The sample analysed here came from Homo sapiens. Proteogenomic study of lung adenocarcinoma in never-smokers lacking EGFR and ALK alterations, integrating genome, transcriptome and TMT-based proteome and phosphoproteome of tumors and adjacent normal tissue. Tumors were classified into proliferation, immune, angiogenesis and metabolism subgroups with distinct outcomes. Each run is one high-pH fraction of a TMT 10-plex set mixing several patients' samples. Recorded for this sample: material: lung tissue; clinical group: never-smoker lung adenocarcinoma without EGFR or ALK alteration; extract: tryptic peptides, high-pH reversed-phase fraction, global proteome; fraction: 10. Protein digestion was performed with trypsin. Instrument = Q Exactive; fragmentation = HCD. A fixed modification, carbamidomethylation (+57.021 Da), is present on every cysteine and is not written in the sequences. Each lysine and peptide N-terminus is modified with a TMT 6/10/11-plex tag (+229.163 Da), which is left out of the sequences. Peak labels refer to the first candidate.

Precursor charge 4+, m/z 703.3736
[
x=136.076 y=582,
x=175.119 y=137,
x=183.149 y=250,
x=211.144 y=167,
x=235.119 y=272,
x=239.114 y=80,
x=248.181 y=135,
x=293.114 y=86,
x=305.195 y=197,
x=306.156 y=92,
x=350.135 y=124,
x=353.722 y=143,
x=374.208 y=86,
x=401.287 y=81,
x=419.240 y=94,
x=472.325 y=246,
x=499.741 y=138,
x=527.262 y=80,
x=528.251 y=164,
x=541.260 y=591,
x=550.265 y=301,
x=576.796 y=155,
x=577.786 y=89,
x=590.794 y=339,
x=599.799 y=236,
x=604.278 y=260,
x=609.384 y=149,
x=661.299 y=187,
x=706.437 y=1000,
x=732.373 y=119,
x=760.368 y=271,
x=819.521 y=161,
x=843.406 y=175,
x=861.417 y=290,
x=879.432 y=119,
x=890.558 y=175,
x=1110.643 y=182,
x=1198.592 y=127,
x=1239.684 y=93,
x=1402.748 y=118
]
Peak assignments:
y(1) +R 175.119
y(3) +IL 401.287
y(4) +A 472.325
y(5) +H 609.384
y(5)²⁺ 305.195
y(6) +P 706.437
y(6)²⁺ 353.722
y(7) +L 819.521
y(8) +A 890.558
y(10) +GY 1110.643
y(11) +E 1239.684
y(12) +Y 1402.748
b(4) 604.278
b(5) +G 661.299
b(6) +V 760.368
b(7) +T 861.417
b(8)²⁺ +H 499.741
b(9)²⁺ +T 550.265
b(10) +V 1198.592
b(10)²⁺ 599.799
b(15)²⁺ 879.432
b(7)-H2O 843.406
b(9)-H2O²⁺ 541.260
b(10)-H2O²⁺ 590.794
a(6) 732.373
int PI-CO 183.149
int PI 211.144
int PH 235.119
int TH 239.114
int YE 293.114
int PHA 306.156
int YEG 350.135
int PIY 374.208
int ALPH 419.240
imm. Y 136.076
Best candidate: DSGDGVTHTVPIYEGYALPHAILR
Match probability: 0.99
Elemental formula: C124[13C]4H197N32[15N]O38
Error: +1.8 ppm
Peptide ends: one end was not made by the enzyme
Order not shown by the fragments: D1-D4, P11-I12